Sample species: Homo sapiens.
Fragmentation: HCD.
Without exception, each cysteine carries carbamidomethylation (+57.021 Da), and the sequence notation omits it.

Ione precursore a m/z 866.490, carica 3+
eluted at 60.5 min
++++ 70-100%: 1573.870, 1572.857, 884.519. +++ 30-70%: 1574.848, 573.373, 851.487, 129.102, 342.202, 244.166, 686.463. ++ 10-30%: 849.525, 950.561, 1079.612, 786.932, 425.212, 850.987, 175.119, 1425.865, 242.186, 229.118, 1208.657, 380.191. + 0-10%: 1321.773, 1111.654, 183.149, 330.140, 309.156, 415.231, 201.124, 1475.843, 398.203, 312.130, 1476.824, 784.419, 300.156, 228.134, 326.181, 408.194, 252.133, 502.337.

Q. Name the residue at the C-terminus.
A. Arginine (R)

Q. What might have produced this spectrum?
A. LGGGSALDLLKPGPLEETYIATILR 99%

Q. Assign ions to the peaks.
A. y1 at 175.119, y4 at 502.337, y5 at 573.373, y6 at 686.463, y7 at 849.525, y8 at 950.561, y9 at 1079.612, y10 at 1208.657, y14 at 1572.857, y14++ at 786.932, y15++ at 850.987, b3 at 228.134, b9 at 784.419, b6-H2O at 425.212, int PGP at 252.133, int ALD at 300.156, int LDL at 342.202, y14 isotope at 1573.870

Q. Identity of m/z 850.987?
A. The ion observed at m/z 850.987 is y15++. It represents the last 15 residues (KPGPLEETYIATILR), charge 2+.

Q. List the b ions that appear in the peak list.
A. b3 and b9.

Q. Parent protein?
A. Serine/threonine-protein kinase 25 (STK25, O00506), residues 98 to 122.

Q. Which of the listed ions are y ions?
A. y1, y4, y5, y6, y7, y8, y9, y10, y14 and y15.